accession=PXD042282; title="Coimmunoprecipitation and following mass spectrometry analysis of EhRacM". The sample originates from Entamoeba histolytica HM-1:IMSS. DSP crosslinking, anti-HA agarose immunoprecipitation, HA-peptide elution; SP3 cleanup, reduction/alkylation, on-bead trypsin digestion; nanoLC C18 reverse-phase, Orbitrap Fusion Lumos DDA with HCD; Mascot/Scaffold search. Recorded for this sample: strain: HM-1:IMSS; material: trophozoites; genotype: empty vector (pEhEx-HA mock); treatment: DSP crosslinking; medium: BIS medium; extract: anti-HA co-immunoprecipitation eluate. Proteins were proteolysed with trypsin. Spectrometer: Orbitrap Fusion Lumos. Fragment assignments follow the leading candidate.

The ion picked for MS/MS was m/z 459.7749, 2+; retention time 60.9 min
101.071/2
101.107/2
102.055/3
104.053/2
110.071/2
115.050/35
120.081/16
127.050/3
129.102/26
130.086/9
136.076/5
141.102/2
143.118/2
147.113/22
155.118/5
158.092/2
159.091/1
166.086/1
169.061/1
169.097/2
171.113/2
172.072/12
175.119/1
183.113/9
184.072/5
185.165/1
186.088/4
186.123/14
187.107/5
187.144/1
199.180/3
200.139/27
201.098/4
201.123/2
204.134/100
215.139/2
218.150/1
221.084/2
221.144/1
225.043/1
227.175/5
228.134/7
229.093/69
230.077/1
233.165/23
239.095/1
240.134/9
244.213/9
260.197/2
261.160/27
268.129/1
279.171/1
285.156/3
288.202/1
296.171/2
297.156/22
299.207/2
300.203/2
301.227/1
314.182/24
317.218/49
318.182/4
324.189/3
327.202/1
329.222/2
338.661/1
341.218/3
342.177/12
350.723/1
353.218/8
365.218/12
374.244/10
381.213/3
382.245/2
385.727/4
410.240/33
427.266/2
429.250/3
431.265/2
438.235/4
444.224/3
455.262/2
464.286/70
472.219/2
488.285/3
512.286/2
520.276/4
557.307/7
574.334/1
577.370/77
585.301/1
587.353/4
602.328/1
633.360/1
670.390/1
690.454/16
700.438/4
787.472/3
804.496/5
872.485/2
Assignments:
m/z 147.113: y1
m/z 204.134: y2
m/z 317.218: y3
m/z 464.286: y4
m/z 577.370: y5
m/z 690.454: y6
m/z 804.496: y7
m/z 431.265: y8^2+
m/z 115.050: b2
m/z 229.093: b3
m/z 342.177: b4
m/z 455.262: b5
m/z 602.328: b6
m/z 129.102: y1-18
m/z 130.086: y1-17
m/z 186.123: y2-18
m/z 187.107: y2-17
m/z 299.207: y3-18
m/z 787.472: y7-17
m/z 438.235: b5-17
m/z 585.301: b6-17
m/z 201.098: a3
m/z 314.182: a4
m/z 427.266: a5
m/z 574.334: a6
m/z 143.118: internal IG-28
m/z 171.113: internal IG
m/z 172.072: internal GN
m/z 199.180: internal IL-28
m/z 200.139: internal NI-28
m/z 227.175: internal IL
m/z 228.134: internal NI
m/z 233.165: internal LF-28
m/z 261.160: internal LF
m/z 285.156: internal GNI
m/z 318.182: internal FIG
m/z 341.218: internal NIL
m/z 374.244: internal ILF
m/z 488.285: internal NILF
m/z 101.107: Imm-K
m/z 120.081: Imm-F
Suggested sequence: GGNILFIGK (99%)
PTMs: none
Monoisotopic mass: 917.5335 Da
Precursor mass error: +2.0 ppm
Intensity explained: 76%
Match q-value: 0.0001
Protein: Nuclease domain containing protein (EHI_101240, C4M8B5)
Residues: 342-350
Species: Entamoeba histolytica
Precursor neutral mass: 917.535 Da